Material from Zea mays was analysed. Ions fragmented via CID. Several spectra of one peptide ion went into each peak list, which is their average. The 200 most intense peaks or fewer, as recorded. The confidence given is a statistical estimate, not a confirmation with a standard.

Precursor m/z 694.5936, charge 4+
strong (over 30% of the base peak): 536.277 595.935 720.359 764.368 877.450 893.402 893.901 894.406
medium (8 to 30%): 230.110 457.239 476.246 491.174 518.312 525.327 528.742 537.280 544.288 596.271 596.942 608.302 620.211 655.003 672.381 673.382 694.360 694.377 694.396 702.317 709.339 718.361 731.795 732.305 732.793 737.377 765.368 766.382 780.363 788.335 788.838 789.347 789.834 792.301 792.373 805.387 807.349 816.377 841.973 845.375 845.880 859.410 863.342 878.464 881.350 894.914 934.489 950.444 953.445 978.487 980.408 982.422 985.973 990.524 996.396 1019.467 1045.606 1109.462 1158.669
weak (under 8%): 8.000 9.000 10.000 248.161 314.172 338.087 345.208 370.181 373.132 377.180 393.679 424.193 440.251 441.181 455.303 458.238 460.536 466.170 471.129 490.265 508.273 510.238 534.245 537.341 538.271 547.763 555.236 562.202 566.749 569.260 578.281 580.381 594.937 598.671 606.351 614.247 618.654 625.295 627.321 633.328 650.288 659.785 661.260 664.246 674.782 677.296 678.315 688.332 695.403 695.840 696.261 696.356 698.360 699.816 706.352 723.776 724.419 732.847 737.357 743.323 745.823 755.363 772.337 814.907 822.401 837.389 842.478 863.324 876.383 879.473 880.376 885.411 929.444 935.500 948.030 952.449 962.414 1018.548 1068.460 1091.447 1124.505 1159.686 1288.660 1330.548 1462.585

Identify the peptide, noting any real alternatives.
LHGEVPMLLPLIDMC[Carbamidomethyl]NHSFNPNAR (confident)

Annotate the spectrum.
528.742,y9²⁺
536.277,b5
537.280,b5 isotope
595.935,y15³⁺
596.271,y15³⁺ isotope
633.328,b6
718.361,y6
731.795,y12²⁺
732.305,y12²⁺ isotope
764.368,b7
765.368,b7 isotope
766.382,b7 2nd isotope
788.335,y13²⁺
805.387,y7
877.450,b8
878.464,b8 isotope
879.473,b8 2nd isotope
893.402,y15²⁺
893.901,y15²⁺ isotope
894.406,y15²⁺ 2nd isotope
894.914,y15²⁺ 3rd isotope
985.973,b17²⁺
990.524,b9
1462.585,y12